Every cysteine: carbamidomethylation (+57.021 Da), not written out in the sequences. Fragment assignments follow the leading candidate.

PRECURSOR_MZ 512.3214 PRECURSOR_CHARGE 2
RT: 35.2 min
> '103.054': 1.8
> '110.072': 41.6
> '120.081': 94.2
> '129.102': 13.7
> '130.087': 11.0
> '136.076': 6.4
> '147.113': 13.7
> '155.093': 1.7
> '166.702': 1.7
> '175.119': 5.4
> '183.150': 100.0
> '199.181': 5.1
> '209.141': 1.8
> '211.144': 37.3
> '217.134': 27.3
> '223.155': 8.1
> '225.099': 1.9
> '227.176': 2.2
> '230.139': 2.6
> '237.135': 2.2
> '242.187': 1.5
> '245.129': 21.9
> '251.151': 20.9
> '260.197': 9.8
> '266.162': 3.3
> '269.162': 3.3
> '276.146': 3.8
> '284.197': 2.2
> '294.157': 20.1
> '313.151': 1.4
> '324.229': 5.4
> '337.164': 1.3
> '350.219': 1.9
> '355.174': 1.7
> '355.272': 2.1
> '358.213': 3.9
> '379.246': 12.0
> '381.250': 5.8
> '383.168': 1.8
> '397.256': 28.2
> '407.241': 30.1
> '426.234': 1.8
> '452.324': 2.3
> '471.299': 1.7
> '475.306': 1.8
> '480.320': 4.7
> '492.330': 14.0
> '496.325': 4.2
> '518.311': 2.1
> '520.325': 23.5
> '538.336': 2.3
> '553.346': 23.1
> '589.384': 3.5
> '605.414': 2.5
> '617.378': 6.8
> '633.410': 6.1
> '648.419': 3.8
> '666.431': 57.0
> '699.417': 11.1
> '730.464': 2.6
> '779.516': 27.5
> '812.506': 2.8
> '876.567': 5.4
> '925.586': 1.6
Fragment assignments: y1 +K at 147.113, y2 +L at 260.197, y3 +H at 397.256, y4 +V at 496.325, y5 +G at 553.346, y6 +L at 666.431, y7 +I at 779.516, y8 +P at 876.567, b2 +FP at 245.129, b3 +I at 358.213, b4 +L at 471.299, y1-18 at 129.102, y1-17 at 130.087, y2-18 at 242.187, y3-18 at 379.246, a2 at 217.134, PI-28 internal at 183.150, IL-28 internal at 199.181, VH-28 internal at 209.141, PI internal at 211.144, HL-28 internal at 223.155, IL internal at 227.176, VH internal at 237.135, HL internal at 251.151, ILG internal at 284.197, GVH internal at 294.157, PIL internal at 324.229, VHL internal at 350.219, PILG internal at 381.250, LGVH internal at 407.241, PILGV internal at 480.320, PILGVH internal at 617.378, immonium H at 110.072, immonium F at 120.081
Sequences that fit:
- FPILGVHLK (99%)
Calculated mass: 1022.6277 Da
Matched intensity: 84%
Backbone bonds with an ion: 8 of 8
Neutral mass: 1022.628 Da
Order taken from the database: none

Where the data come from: This sample is of Homo sapiens origin. Sample details: clinical group: histologically normal; time: adult; material: platelets; extract: basic reversed-phase peptide fractionation; method: basic reversed-phase fractionation, LTQ Orbitrap Velos; fraction: 04. Cleaved with trypsin. The experiment used HCD for fragmentation.